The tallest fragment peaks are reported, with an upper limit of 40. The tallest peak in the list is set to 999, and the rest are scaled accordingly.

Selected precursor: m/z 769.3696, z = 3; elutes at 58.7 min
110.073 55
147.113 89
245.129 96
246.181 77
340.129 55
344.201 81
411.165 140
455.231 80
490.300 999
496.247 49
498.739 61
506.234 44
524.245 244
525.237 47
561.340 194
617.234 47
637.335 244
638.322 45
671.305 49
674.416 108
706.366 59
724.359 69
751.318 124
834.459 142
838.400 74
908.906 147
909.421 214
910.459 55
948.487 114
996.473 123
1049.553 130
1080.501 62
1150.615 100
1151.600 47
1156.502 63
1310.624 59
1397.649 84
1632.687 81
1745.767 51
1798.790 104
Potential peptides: {"HSDAIISNASC(+57.02)TTNC(+57.02)LAPFVK": "99%"}
Precursor mass error: +1.7 ppm
Bonds covered: 17 of 20
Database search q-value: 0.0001
Measured neutral mass: 2305.087 Da
Order taken from the database: H1-D3, P18-F19
Marked peaks:
m/z 147.113: y_1+
m/z 246.181: y_2+
m/z 490.300: y_4+
m/z 561.340: y_5+
m/z 674.416: y_6+
m/z 834.459: y_7+
m/z 948.487: y_8+
m/z 1049.553: y_9+
m/z 1150.615: y_10+
m/z 1310.624: y_11+
m/z 1397.649: y_12+
m/z 340.129: b_3+
m/z 411.165: b_4+
m/z 524.245: b_5+
m/z 637.335: b_6+
m/z 724.359: b_7+
m/z 838.400: b_8+
m/z 455.231: b_9++
m/z 996.473: b_10+
m/z 498.739: b_10++
m/z 1156.502: b_11+
m/z 1632.687: b_15+
m/z 1745.767: b_16+
m/z 908.906: b_17++
m/z 1080.501: b_20++
m/z 506.234: b_5-H2O+
m/z 1798.790: b_17-H2O+
m/z 245.129: int(PF)
m/z 110.073: imm H

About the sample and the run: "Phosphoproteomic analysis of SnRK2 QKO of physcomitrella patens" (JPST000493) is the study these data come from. Sample conditions: organism: Physcomitrella patens. The digestion used trypsin. MS/MS acquired on TripleTOF 5600.